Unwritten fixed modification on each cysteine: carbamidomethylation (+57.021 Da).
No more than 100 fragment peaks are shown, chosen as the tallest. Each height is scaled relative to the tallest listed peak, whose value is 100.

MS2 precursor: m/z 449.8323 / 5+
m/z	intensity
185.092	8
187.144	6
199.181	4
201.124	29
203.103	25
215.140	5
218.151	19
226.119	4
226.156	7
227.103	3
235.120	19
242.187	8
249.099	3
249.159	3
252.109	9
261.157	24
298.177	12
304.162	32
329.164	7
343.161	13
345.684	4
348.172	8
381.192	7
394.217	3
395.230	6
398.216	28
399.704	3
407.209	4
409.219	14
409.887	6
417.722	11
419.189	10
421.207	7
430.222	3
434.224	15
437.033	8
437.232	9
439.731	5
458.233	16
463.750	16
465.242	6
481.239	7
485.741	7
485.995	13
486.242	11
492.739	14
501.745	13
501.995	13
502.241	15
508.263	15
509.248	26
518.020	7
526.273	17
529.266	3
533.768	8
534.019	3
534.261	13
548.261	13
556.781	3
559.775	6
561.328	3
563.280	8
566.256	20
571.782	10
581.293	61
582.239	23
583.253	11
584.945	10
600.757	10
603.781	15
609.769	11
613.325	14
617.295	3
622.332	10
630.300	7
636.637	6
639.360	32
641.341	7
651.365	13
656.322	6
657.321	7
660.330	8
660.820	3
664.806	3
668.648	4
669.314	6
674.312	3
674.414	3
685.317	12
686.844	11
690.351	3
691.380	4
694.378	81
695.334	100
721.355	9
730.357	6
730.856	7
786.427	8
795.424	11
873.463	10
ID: IKPHQGQHIGEM(ox)SFLQHNK, secure, 99%
Chemical formula: C98H153N31O28S | Mass error: +1.3 ppm | Explained intensity: 33% | Backbone bonds with an ion: 11 of 18 | Protein's organism: Homo sapiens | Measured neutral mass: 2244.125 Da | Order not shown by the fragments: I1-K2, P3-Q7, G10-E11, N18-K19
Annotation: 242.187 -> b2; 261.157 -> y2; 381.192 -> y3-NH3; 398.216 -> y3; 409.219 -> b11 3+; 437.033 -> precursor-CH4SO 5+; 437.232 -> y7 2+; 458.233 -> b12 3+; 463.750 -> b8 2+; 486.242 -> y12 3+; 501.745 -> y8-H2O 2+; 502.241 -> y8-NH3 2+; 508.263 -> y4-H2O; 509.248 -> y4-NH3; 526.273 -> y4; 548.261 -> int. PHQGQ; 571.782 -> y10-CH4SO 2+; 603.781 -> y10 2+; 613.325 -> b11 2+; 622.332 -> y5-NH3; 639.360 -> y5; 660.330 -> y11 2+; 668.648 -> y17 3+; 685.317 -> int. PHQGQH; 686.844 -> b12 2+; 721.355 -> b13-H2O 2+; 730.357 -> b13 2+; 730.856 -> b13 2+ 13C; 786.427 -> y6; 873.463 -> y7

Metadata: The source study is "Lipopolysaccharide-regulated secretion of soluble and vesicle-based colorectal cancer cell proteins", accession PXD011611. Source organism: Homo sapiens. The sample was digested using trypsin. Acquisition details: instrument Q Exactive, fragmentation HCD.